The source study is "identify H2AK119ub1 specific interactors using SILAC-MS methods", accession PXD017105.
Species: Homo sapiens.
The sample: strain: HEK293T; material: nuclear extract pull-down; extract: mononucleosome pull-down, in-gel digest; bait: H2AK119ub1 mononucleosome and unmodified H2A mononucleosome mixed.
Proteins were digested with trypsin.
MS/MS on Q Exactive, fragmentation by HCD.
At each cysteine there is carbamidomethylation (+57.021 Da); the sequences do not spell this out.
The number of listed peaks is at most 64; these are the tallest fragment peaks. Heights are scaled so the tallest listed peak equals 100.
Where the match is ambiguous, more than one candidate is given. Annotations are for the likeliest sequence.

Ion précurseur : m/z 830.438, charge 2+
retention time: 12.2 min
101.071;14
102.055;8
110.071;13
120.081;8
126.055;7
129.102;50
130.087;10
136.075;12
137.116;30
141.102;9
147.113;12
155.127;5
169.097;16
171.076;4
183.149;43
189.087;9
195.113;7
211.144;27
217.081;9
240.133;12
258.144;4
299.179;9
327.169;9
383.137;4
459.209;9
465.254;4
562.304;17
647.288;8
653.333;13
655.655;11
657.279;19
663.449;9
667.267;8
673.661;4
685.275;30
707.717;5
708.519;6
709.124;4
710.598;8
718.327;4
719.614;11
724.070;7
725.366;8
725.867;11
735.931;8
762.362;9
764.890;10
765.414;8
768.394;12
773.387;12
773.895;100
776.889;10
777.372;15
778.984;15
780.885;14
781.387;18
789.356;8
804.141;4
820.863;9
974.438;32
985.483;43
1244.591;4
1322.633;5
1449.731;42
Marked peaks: 155.127 = y1, 299.179 = y3, 459.209 = y4, 647.288 = y6, 718.327 = y7, 789.356 = y8, 985.483 = y10, 1449.731 = y15, 725.366 = y15^2, 773.895 = y16^2, 211.144 = b2, 137.116 = y1-18, 764.890 = y16-18^2, 183.149 = a2, 465.254 = internal PSGSK[+8.0142], 562.304 = internal PPSGSK[+8.0142], 725.867 = y15^2 iso1
Candidates, best first:
#1 LPPSGSK[+8.0142]PVAASTCSGK[+8.0142], 99%
Modified residues: a heavy SILAC label on K7 and a heavy SILAC label on K17; Formula: C57[13C]12H118N16[15N]4O24S; Calculated mass: 1658.8633 Da; Share of listed intensity explained: 42%; Protein: Protein regulator of cytokinesis 1 (PRC1, O43663); Observed mass: 1658.861 Da; Residues the ladder does not order: P3-K7, P8-V9, S12-T13, S15-G16